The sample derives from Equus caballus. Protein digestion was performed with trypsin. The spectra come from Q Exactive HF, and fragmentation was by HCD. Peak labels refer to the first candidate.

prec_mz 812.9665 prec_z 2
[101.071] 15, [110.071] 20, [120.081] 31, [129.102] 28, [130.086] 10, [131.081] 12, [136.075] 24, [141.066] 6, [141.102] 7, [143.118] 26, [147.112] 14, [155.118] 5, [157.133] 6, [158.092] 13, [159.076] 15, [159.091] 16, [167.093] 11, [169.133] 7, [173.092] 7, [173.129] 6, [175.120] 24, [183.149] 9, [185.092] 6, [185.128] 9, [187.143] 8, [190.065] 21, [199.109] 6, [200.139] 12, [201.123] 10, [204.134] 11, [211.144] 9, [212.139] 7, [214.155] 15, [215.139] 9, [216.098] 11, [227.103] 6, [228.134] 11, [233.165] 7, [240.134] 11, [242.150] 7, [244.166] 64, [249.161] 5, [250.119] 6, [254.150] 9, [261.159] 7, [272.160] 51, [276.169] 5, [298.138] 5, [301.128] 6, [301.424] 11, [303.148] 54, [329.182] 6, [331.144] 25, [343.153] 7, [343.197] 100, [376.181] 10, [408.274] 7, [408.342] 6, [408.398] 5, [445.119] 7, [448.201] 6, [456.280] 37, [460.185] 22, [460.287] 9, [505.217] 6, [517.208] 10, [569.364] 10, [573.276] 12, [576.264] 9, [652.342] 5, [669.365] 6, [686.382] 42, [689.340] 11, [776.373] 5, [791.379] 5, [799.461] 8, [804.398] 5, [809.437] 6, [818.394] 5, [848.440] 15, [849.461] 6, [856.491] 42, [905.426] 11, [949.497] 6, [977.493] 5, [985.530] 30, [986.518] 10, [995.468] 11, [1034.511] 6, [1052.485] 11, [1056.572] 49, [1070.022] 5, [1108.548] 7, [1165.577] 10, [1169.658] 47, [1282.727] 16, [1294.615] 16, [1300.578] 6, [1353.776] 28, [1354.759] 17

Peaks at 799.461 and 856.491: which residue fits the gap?
Spacing 57.030 -> glycine (G), residue mass 57.021.

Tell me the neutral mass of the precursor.
1623.918 Da [(m/z − 1.00728) × 2].

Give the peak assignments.
* 175.120 = y1 +R
* 276.169 = y2 +T
* 460.287 = y4 +AL
* 686.382 = y6 +PE
* 799.461 = y7 +I
* 856.491 = y8 +G
* 985.530 = y9 +E
* 1056.572 = y10 +A
* 1169.658 = y11 +I
* 1282.727 = y12 +I
* 1353.776 = y13 +A
* 159.076 = b1 +[Carbamidomethyl]-T
* 272.160 = b2 +I
* 343.197 = b3 +A
* 456.280 = b4 +I
* 569.364 = b5 +I
* 158.092 = y1-17
* 669.365 = y6-17
* 254.150 = b2-18
* 131.081 = a1
* 244.166 = a2
* 157.133 = internal IA-28
* 183.149 = internal IP-28
* 185.128 = internal IA
* 187.143 = internal LT-28
* 199.109 = internal PE-28
* 211.144 = internal IP
* 215.139 = internal LT
* 227.103 = internal PE
* 298.138 = internal PEA

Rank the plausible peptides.
[Carbamidomethyl]-TIAIIAEGIPEALTR
How sure: fairly high